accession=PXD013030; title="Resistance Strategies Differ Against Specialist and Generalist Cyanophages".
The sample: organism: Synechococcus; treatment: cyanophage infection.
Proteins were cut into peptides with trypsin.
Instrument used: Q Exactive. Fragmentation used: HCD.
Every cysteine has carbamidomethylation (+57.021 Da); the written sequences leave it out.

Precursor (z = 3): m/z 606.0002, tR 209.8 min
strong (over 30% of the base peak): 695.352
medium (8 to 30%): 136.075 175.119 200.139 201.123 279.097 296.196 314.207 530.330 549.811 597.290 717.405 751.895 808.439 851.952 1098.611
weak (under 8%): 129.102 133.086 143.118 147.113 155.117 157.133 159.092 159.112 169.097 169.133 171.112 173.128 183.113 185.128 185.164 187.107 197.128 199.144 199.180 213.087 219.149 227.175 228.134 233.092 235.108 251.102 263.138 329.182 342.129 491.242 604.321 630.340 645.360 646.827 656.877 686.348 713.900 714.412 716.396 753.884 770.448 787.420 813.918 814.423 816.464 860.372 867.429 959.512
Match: LSILPVPDATAADLLER plus a sodium ion in place of a proton (+21.982 Da), site not determined
Match probability: 90%
Fragment annotation:
- 175.119: y(1)
- 530.330: y(4)
- 645.360: y(5)
- 716.396: y(6)
- 959.512: y(9)
- 597.290: y(11) 2+
- 646.827: y(12) 2+
- 695.352: y(13) 2+
- 751.895: y(14) 2+
- 808.439: y(15) 2+
- 851.952: y(16) 2+
- 201.123: b(2)
- 314.207: b(3)
- 686.348: y(13)-H2O 2+
- 183.113: b(2)-H2O
- 296.196: b(3)-H2O
- 173.128: a(2)
- 169.133: internal-PV-CO
- 197.128: internal-PV
- 199.180: internal-IL-CO
- 227.175: internal-IL